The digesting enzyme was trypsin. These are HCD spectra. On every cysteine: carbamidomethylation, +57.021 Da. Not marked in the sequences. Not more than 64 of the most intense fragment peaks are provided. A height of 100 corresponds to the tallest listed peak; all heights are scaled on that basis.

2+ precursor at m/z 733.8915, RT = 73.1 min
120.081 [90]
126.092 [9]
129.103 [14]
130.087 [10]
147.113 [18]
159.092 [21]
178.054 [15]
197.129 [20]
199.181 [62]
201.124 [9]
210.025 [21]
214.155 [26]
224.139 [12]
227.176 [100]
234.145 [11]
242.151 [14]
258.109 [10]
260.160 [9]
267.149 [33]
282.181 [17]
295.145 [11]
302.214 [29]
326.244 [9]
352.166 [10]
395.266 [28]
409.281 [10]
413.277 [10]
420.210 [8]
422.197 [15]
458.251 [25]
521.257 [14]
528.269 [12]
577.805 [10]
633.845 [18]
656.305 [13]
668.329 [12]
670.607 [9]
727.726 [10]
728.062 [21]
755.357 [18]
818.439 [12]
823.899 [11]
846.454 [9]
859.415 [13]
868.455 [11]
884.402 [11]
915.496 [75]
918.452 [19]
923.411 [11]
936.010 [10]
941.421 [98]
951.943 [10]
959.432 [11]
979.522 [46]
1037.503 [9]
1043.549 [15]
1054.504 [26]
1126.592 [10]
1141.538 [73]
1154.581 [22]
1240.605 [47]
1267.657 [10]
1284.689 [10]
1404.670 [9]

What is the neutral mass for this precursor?
Taking the proton mass 1.00728 off the m/z and then multiplying by 2 gives 1465.768 Da.

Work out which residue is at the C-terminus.
Lysine, K.

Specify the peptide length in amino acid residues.
Residues: 14.

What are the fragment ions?
147.113 (y1) | 521.257 (y5) | 668.329 (y6) | 755.357 (y7) | 884.402 (y8) | 941.421 (y9) | 1054.504 (y10) | 1141.538 (y11) | 1240.605 (y12) | 227.176 (b2) | 326.244 (b3) | 413.277 (b4) | 129.103 (y1-H2O) | 130.087 (y1-NH3) | 923.411 (y9-H2O) | 395.266 (b4-H2O) | 199.181 (a2) | 201.124 (internal-SI) | 120.081 (imm. F)

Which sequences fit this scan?
ILVSIGESFGTSEK [very strong]

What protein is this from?
Retinoblastoma-associated protein (RB1, P06400), residues 831 to 844.

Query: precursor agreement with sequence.
Error in ppm: +1.4 (calculated m/z 733.8905).

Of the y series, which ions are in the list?
y1, y5, y6, y7, y8, y9, y10, y11 and y12.